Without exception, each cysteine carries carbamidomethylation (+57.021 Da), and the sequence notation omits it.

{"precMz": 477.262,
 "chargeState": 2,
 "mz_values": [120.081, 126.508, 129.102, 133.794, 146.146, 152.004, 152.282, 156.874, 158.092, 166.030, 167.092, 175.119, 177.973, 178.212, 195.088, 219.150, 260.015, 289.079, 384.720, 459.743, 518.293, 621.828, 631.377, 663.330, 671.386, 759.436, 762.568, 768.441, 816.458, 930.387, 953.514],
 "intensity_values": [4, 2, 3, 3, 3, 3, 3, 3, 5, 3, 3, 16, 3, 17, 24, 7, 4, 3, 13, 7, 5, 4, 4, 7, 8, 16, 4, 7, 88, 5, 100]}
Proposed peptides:
1. HGQIETIR (confidence 99%)
Mods: none
Elemental formula: C40H68N14O13
Calculated mass: 952.5090 Da
Intensity explained: 70%
Backbone bonds with an ion: 5 of 7
Assigned peaks: y1-NH3 (158.092); a2 (167.092); y1 (175.119); b2 (195.088); y4 (518.293); y5 (631.377); y6 (759.436); y7 (816.458); precursor (953.514)

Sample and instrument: Species listed for the study: Spodoptera frugiperda and Trichoplusia ni. Sample details: strain: High Five; material: cells; extract: tryptic peptides, high pH reversed-phase prefractionated; method: MaxQuant Andromeda peak list, HCD FTMS. Proteolytic enzyme: trypsin. Note that fragments of known charge are reported as if singly charged.